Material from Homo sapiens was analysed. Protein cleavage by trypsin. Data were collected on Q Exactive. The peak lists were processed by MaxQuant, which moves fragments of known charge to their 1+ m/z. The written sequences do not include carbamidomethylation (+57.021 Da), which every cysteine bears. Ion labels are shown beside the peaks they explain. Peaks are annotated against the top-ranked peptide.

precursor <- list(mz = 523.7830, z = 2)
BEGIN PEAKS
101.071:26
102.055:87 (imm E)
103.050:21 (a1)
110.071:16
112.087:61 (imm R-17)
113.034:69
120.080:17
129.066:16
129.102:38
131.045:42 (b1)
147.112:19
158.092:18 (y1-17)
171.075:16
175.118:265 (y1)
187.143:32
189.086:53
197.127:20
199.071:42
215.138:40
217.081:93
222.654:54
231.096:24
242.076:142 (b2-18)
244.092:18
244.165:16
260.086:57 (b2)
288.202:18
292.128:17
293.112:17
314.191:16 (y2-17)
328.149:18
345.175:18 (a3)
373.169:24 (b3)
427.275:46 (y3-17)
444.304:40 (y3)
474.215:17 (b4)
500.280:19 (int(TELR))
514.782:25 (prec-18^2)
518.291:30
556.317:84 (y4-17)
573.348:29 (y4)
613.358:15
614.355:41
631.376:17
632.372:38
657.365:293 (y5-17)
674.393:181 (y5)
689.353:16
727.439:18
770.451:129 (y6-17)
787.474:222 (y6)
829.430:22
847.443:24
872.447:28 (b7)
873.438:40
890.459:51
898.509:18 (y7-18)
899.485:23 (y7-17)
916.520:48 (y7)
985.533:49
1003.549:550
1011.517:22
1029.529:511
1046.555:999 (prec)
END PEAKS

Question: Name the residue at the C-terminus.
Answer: Arginine, i.e. R.

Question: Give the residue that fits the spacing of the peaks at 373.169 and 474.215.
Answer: Difference 101.046, in line with threonine (T) (residue mass 101.048).

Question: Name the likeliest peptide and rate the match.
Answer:
* (carb)-SEITELRR, 90%